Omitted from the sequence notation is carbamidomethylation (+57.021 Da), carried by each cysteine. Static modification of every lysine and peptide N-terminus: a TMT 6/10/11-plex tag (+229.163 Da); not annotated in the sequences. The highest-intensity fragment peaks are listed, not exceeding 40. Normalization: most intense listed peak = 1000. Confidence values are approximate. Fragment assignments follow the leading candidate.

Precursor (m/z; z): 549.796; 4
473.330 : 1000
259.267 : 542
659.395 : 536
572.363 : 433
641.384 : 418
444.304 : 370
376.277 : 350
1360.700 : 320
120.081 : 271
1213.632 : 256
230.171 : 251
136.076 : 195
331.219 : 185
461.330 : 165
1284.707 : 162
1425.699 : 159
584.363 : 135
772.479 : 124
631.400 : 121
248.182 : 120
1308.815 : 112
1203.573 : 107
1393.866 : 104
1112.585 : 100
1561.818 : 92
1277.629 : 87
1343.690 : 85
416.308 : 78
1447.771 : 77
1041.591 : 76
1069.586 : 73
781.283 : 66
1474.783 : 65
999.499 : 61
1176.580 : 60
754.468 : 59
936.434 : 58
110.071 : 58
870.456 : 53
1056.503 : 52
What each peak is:
376.277 → y1+
473.330 → y2+
1176.580 → y7+
1277.629 → y8+
331.219 → b1+
444.304 → b2+
572.363 → b3+
659.395 → b4+
772.479 → b5+
1284.707 → b9+
1447.771 → b10+
584.363 → y3-H2O+
999.499 → y6-CH4SO+
1112.585 → y7-CH4SO+
1213.632 → y8-CH4SO+
1360.700 → y9-CH4SO+
641.384 → b4-H2O+
754.468 → b5-H2O+
416.308 → a2+
631.400 → a4+
120.081 → F immonium
136.076 → Y immonium
230.171 → whole tag
Proposed sequence: TLQSLFTIEYM[+15.9949]EPK and a sodium ion in place of a proton (+21.982 Da), position not fixed by the fragments (confidence 90%)
Source protein: Inner spore coat protein H (cotH, Q45535) | Protein positions: 299-312 | Organism: Bacillus subtilis

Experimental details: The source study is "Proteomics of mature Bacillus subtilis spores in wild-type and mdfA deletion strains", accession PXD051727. organism=Bacillus subtilis PY79. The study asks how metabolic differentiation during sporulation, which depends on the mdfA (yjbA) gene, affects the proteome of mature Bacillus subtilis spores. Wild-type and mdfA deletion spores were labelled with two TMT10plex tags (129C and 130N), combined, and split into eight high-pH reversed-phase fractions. Sample details: strain: PY79; material: mature spores; extract: high pH reversed-phase peptide fraction; fraction: 6. Protease used: trypsin. What were the spectra measured on? Orbitrap Fusion.